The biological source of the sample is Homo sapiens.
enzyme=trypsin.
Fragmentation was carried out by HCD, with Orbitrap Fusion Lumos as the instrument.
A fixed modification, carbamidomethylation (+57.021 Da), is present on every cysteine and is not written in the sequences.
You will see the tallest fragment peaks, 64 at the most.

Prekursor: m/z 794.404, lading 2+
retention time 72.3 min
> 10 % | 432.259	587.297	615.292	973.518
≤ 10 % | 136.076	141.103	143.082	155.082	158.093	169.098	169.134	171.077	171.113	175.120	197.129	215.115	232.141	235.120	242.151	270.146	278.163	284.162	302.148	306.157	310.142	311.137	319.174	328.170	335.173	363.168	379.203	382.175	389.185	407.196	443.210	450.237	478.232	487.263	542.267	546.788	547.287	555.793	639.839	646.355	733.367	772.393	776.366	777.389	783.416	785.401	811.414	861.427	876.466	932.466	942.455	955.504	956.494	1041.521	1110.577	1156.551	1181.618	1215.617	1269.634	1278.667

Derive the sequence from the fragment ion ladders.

Precursor m/z = 794.404, charge = 2+, neutral mass = 1586.793 Da.

y series read C-terminus first; origin at water plus a proton (19.018):
y1 175.120: +156.102 = R
y2 232.141: +57.021 = G
y3 319.174: +87.033 = S
y4 432.259: +113.085 = L/I
y5 547.287: +115.028 = D
y6 646.355: +99.068 = V
y7 777.389: +131.034 = M
y8 876.466: +99.077 = V
y9 973.518: +97.052 = P
y10 1110.577: +137.059 = H
y11 1181.618: +71.041 = A
y12 1278.667: +97.049 = P
Intact peptide (MH+) less the final y ion: 309.13 = residues left unassigned

Stepping through the b ions from the N-terminus, beginning from a proton (1.007):
b? 310.142: +309.135 = residues left unassigned
b? 407.196: +97.054 = P
b? 478.232: +71.036 = A
b? 615.292: +137.060 = H
b? 811.414: +196.122 = possibly P + V (order not shown)
b? 942.455: +131.041 = M
b? 1041.521: +99.066 = V
b? 1156.551: +115.030 = D
b? 1269.634: +113.083 = L/I
From the last b ion to the whole peptide (MH+ - H2O): 300.16 = residues left unassigned

What the steps support is (309.135 Da)PAHPVMVDLSGR; they leave the rest open. Read L as L or I.

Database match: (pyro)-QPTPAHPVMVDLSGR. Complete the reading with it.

309.135 = (pyro)-QPT (calculated 309.132)
The whole peptide comes to 1586.788 Da, against 1586.793 measured.

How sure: secure, 99%
Assignments:
175.120 y1
232.141 y2
319.174 y3
432.259 y4
547.287 y5
646.355 y6
777.389 y7
876.466 y8
973.518 y9
487.263 y9(2+)
1110.577 y10
555.793 y10(2+)
1181.618 y11
1278.667 y12
639.839 y12(2+)
310.142 b3
407.196 b4
478.232 b5
615.292 b6
811.414 b8
942.455 b9
1041.521 b10
1156.551 b11
1269.634 b12
158.093 y1-NH3
215.115 y2-NH3
302.148 y3-NH3
955.504 y9-H2O
956.494 y9-NH3
546.788 y10-H2O(2+)
389.185 b4-H2O
379.203 a4
450.237 a5
587.297 a6
783.416 a8
785.401 precursor-H2O(2+)
141.103 internal PA-CO
169.098 internal PA
169.134 internal PV-CO
197.129 internal PV
235.120 internal HP
270.146 internal TPA
306.157 internal PAH
328.170 internal PVM
542.267 internal PVMVD